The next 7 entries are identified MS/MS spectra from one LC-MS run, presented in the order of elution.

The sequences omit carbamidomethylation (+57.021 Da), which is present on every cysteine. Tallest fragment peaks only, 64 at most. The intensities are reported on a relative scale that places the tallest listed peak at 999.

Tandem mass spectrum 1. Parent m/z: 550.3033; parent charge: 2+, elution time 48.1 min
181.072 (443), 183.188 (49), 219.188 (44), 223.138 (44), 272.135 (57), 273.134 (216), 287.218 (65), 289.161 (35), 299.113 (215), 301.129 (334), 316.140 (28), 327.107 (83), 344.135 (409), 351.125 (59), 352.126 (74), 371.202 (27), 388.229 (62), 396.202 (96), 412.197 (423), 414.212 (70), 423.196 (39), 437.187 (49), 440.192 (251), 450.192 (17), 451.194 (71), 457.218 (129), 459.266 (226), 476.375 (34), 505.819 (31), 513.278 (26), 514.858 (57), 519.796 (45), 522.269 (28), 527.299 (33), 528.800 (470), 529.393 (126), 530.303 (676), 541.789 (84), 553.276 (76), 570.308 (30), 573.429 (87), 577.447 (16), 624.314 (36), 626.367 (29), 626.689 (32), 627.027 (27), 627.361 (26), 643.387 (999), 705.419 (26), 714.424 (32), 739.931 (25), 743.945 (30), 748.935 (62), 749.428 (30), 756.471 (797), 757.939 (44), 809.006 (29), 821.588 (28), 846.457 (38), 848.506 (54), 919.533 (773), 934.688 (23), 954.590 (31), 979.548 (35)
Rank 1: [+43.0058]-HYLLAAVNR [near certain]
From protein: Tetratricopeptide repeat protein 9C (TTC9C, Q8N5M4)
Ions assigned:
| m/z | ion |
|---|---|
| 181.072 | b1 |
| 272.135 | y2-NH3 |
| 289.161 | y2 |
| 316.140 | a2 |
| 344.135 | b2 |
| 371.202 | y3-NH3 |
| 388.229 | y3 |
| 457.218 | b3 |
| 459.266 | y4 |
| 513.278 | y5-NH3 |
| 530.303 | y5 |
| 541.789 | precursor-NH3++ |
| 626.367 | y6-NH3 |
| 643.387 | y6 |
| 756.471 | y7 |
| 919.533 | y8 |

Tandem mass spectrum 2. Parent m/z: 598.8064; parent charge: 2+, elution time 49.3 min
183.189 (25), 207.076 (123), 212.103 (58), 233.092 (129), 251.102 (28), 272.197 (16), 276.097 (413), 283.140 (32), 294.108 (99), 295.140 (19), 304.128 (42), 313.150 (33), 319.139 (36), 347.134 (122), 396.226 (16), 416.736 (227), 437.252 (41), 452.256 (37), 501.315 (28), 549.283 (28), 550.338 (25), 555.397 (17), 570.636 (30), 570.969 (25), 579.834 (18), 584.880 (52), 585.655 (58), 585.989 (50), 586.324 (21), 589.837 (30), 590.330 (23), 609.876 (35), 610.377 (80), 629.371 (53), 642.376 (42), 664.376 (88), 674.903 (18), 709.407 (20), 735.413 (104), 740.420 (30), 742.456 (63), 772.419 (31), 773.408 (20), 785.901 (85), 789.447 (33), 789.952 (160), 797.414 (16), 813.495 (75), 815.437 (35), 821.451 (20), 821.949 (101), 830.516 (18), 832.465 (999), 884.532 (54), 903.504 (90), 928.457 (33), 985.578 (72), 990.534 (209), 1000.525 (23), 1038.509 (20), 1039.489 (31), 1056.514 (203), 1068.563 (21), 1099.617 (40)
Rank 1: [+43.0058]-YSAPANLYVR [near certain]
Ions assigned:
| m/z | ion |
|---|---|
| 207.076 | b1 |
| 276.097 | b2-H2O |
| 283.140 | PAN internal |
| 294.108 | b2 |
| 347.134 | b3-H2O |
| 396.226 | PANL internal |
| 416.736 | y7++ |
| 437.252 | y3 |
| 452.256 | y8++ |
| 550.338 | y4 |
| 664.376 | y5 |
| 735.413 | y6 |
| 815.437 | y7-NH3 |
| 832.465 | y7 |
| 903.504 | y8 |
| 990.534 | y9 |

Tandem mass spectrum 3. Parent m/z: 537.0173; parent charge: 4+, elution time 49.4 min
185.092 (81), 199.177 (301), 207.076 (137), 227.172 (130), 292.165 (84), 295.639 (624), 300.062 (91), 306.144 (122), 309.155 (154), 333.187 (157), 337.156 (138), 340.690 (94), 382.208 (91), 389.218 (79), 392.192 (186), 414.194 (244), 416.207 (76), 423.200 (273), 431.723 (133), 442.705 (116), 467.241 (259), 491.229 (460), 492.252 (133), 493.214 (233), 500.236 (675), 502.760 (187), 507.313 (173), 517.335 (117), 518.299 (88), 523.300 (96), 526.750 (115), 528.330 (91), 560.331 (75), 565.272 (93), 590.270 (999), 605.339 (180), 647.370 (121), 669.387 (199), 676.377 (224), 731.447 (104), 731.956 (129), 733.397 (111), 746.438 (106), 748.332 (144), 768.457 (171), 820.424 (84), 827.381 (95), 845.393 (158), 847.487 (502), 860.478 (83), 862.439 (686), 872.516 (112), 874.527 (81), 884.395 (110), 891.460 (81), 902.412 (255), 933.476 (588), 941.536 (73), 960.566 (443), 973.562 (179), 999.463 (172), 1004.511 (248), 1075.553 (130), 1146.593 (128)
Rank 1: [+42.0106]-AALGHLAGEAAAAPGPGTPCASR [near certain]
From protein: UPF0488 protein C8orf33 (C8orf33, Q9H7E9)
Ions assigned:
| m/z | ion |
|---|---|
| 185.092 | b2 |
| 295.639 | y5++ |
| 309.155 | PGPG internal |
| 333.187 | y3 |
| 337.156 | y6-H2O++ |
| 414.194 | y8-H2O++ |
| 423.200 | y8++ |
| 431.723 | b9++ |
| 442.705 | y9-H2O++ |
| 467.241 | b10++ |
| 491.229 | y10-H2O++ |
| 492.252 | b5 |
| 493.214 | y4 |
| 500.236 | y10++ |
| 502.760 | b11++ |
| 526.750 | y11-H2O++ |
| 590.270 | y5 |
| 605.339 | b6 |
| 676.377 | b7 |
| 733.397 | b8 |
| 748.332 | y7 |
| 827.381 | y8-H2O |
| 845.393 | y8 |
| 862.439 | b9 |
| 884.395 | y9-H2O |
| 902.412 | y9 |
| 933.476 | b10 |
| 999.463 | y10 |
| 1004.511 | b11 |
| 1075.553 | b12 |
| 1146.593 | b13 |

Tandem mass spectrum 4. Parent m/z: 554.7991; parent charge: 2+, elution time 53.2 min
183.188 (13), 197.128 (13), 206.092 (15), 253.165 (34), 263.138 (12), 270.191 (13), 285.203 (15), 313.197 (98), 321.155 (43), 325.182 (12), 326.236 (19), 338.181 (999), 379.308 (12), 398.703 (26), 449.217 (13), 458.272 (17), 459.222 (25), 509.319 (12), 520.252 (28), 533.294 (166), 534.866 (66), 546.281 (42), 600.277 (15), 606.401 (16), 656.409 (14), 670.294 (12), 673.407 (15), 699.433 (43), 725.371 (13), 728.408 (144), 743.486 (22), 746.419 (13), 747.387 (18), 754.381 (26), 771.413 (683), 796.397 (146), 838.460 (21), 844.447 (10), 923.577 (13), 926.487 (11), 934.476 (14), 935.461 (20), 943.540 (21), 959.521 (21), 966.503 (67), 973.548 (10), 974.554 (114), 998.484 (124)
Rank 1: [+43.0058]-IRPVFDYR [very likely]
From protein: Cap-specific mRNA (nucleoside-2'-O-)-methyltransferase 1 (CMTR1, Q8N1G2)
Ions assigned:
| m/z | ion |
|---|---|
| 197.128 | PV internal |
| 285.203 | a2 |
| 313.197 | b2 |
| 321.155 | y2-NH3 |
| 338.181 | y2 |
| 398.703 | y6++ |
| 459.222 | PVFD internal |
| 509.319 | b4 |
| 546.281 | precursor-NH3++ |
| 600.277 | y4 |
| 754.381 | b6-NH3 |
| 771.413 | b6 |
| 796.397 | y6 |
| 934.476 | b7 |

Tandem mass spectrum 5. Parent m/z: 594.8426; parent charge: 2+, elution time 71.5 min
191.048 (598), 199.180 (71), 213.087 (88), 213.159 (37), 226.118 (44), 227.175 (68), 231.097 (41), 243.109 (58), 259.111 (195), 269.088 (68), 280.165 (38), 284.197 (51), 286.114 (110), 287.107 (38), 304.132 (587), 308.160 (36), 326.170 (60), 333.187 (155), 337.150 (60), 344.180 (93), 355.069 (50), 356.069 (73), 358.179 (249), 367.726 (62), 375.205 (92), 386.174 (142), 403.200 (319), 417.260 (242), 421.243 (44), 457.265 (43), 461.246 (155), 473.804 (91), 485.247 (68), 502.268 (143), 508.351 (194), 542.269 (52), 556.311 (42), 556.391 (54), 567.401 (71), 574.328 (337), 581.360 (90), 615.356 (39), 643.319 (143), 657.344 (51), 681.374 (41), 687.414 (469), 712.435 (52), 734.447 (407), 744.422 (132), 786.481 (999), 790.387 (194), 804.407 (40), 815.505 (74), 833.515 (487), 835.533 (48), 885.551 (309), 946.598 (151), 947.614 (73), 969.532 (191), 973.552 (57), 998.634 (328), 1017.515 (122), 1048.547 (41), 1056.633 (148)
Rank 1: [+43.0058]-M[+15.9949]LVVLLQGTR [near certain]
From protein: Annexin A6 (ANXA6, P08133)
Ions assigned:
| m/z | ion |
|---|---|
| 191.048 | b1 |
| 199.180 | LL-CO internal |
| 213.159 | LV internal |
| 227.175 | LL internal |
| 304.132 | b2 |
| 333.187 | y3 |
| 375.205 | a3 |
| 403.200 | b3 |
| 461.246 | y4 |
| 502.268 | b4 |
| 574.328 | y5 |
| 615.356 | b5 |
| 687.414 | y6 |
| 786.481 | y7 |
| 885.551 | y8 |
| 998.634 | y9 |

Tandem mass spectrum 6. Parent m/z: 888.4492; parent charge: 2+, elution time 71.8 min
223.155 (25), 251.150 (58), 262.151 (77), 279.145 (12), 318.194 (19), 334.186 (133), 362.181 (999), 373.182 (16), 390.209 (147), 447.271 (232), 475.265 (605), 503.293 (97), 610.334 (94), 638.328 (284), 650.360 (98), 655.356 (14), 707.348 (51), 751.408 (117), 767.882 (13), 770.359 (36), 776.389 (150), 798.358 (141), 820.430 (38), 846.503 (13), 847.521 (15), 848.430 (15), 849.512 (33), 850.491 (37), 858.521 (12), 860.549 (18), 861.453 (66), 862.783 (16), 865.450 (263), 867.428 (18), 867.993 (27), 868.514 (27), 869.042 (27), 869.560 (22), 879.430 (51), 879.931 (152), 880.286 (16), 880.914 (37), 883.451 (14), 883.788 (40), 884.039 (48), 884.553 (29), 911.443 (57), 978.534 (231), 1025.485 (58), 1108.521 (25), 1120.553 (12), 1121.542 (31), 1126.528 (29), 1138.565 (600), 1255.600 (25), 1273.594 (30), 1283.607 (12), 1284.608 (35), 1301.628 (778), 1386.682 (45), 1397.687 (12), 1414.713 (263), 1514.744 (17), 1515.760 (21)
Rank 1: [-17.0265]-QLHLYCLNTFIQSR [near certain]
From protein: Progesterone receptor (PGR, P06401)
Ions assigned:
| m/z | ion |
|---|---|
| 223.155 | LH-CO internal |
| 251.150 | LH internal |
| 262.151 | y2 |
| 334.186 | a3 |
| 362.181 | b3 |
| 373.182 | y3-NH3 |
| 390.209 | y3 |
| 447.271 | a4 |
| 475.265 | b4 |
| 503.293 | y4 |
| 610.334 | a5 |
| 638.328 | b5 |
| 650.360 | y5 |
| 751.408 | y6 |
| 767.882 | y12-NH3++ |
| 770.359 | a6 |
| 776.389 | y12++ |
| 798.358 | b6 |
| 848.430 | y7-NH3 |
| 865.450 | y7 |
| 879.931 | precursor-NH3++ |
| 883.451 | a7 |
| 911.443 | b7 |
| 978.534 | y8 |
| 1025.485 | b8 |
| 1108.521 | b9-H2O |
| 1120.553 | y9-H2O |
| 1121.542 | y9-NH3 |
| 1126.528 | b9 |
| 1138.565 | y9 |
| 1255.600 | b10-H2O |
| 1273.594 | b10 |
| 1283.607 | y10-H2O |
| 1284.608 | y10-NH3 |
| 1301.628 | y10 |
| 1386.682 | b11 |
| 1397.687 | y11-NH3 |
| 1414.713 | y11 |
| 1514.744 | b12 |
| 1515.760 | b12 M+1 |

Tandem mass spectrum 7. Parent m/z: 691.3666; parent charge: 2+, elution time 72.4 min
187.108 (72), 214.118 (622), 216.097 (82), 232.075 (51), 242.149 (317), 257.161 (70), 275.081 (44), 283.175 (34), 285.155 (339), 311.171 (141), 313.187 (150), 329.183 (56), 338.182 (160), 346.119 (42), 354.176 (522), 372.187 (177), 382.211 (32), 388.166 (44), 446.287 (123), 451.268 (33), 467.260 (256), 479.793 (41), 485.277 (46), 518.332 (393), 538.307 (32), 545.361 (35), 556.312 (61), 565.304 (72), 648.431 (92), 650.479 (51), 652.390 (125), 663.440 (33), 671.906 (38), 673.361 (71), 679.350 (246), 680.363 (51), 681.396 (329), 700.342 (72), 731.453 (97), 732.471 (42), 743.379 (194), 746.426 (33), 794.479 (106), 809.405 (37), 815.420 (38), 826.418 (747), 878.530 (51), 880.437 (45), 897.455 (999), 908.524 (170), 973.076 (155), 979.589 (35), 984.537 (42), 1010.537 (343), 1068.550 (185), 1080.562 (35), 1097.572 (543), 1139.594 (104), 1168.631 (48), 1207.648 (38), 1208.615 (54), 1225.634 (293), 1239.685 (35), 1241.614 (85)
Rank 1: [+43.0058]-LGASLAFNNIYR [near certain]
From protein: DNA-dependent protein kinase catalytic subunit (PRKDC, P78527)
Ions assigned:
| m/z | ion |
|---|---|
| 214.118 | b2 |
| 216.097 | GAS internal |
| 257.161 | a3 |
| 285.155 | b3 |
| 329.183 | GASL internal |
| 338.182 | y2 |
| 354.176 | b4-H2O |
| 372.187 | b4 |
| 451.268 | y3 |
| 467.260 | b5-H2O |
| 485.277 | b5 |
| 556.312 | b6 |
| 565.304 | y4 |
| 679.350 | y5 |
| 826.418 | y6 |
| 880.437 | y7-NH3 |
| 897.455 | y7 |
| 1010.537 | y8 |
| 1097.572 | y9 |
| 1208.615 | y11-NH3 |
| 1225.634 | y11 |

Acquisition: This sample is of Homo sapiens origin. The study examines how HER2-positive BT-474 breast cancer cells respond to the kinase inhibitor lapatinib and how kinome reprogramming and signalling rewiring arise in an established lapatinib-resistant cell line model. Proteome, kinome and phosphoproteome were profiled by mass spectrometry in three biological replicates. Sample conditions: strain: BT-474; material: cultured breast cancer cells; extract: full proteome, hydrophilic strong anion exchange fractionation; fraction: 3. Protease for the digest: trypsin. The fragments were produced by HCD.